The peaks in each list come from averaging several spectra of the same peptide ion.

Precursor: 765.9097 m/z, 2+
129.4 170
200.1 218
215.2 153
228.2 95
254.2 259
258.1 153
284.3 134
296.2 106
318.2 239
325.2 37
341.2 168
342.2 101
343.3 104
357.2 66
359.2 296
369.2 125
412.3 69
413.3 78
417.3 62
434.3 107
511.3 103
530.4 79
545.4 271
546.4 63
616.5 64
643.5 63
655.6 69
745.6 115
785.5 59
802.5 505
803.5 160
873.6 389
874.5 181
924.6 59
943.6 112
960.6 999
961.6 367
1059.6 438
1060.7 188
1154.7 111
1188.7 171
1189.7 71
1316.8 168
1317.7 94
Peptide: ITGAEVSAGSINLNGK (confidence 99%)
PTMs: none
Formula: C64H111N19O24
Share of listed intensity explained: 69%
Cleavages seen: 9 of 15
Order not fixed by the main ion series: I1-T2, G3-A4, S10-I11, N12-L13, N14-K16
Fragment matches:
mz,ion
960.6,y10
802.5,y8
1059.6,y11
873.6,y9
961.6,y10 M+1
545.4,y5
254.2,b3-H2O
318.2,y3
1060.7,y11 M+1
874.5,y9 M+1
1188.7,y12
1316.8,y14
803.5,y8 M+1
215.2,b2
745.6,y7
943.6,y10-NH3
343.3,b4
1317.7,y14 M+1
530.4,y11^2
413.3,y4-H2O
1189.7,y12 M+1
546.4,y5 M+1
785.5,y8-NH3
325.2,b4-H2O

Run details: Species sampled: Zea mays. Ions fragmented via HCD. Fragment masses are of low resolution, good to about 0.5 m/z.